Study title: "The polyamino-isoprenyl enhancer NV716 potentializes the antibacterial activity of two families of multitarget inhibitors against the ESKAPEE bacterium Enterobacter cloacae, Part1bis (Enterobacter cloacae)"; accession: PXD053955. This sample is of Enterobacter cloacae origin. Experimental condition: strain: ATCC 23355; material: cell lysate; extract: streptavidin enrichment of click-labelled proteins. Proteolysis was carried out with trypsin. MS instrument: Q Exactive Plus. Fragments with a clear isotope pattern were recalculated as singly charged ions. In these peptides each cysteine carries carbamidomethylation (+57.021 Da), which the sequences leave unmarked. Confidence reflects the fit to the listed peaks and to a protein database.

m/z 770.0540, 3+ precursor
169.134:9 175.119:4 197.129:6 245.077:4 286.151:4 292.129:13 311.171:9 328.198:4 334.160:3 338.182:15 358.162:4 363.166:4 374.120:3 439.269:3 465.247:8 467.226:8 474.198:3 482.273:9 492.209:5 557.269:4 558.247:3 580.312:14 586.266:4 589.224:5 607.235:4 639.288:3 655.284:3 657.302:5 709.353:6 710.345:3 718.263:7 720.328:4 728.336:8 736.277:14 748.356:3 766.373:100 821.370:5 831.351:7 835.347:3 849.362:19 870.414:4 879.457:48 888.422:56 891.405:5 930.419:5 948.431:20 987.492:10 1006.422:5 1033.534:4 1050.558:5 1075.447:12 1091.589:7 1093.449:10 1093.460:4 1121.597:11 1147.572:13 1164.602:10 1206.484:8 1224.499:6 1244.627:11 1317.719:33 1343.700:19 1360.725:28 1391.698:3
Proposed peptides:
- SGFAEDEIVPVNK[Carbamyl]LGEIEYR: 90%
Molecular formula: C102H158N26O35 | Mass error: +0.8 ppm | Explained intensity: 64% | Cleavages seen: 16 of 19 | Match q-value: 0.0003 | Taxon: Enterobacter cloacae
Assignments: 766.373 y6; 879.457 y7; 1360.725 y11; 948.431 b9; 1343.700 y11-NH3; 849.362 b8; 338.182 y2; 580.312 y4; 736.277 b7; 292.129 b3; 1147.572 y9-NH3; 1164.602 y9; 311.171 int. PVN; 482.273 int. PVNK[Carbamyl]; 169.134 int. VP-CO; 467.226 y3; 718.263 b7-H2O; 831.351 b8-H2O; 709.353 y5; 197.129 int. VP; 930.419 b9-H2O; 821.370 a8; 492.209 b5; 589.224 b6-H2O; 1050.558 y8; 607.235 b6; 358.162 int. DEI; 175.119 y1; 363.166 b4; 245.077 int. ED; 286.151 int. NK[Carbamyl]; 1033.534 y8-NH3; 748.356 y6-H2O; 374.120 int. EDE; 474.198 b5-H2O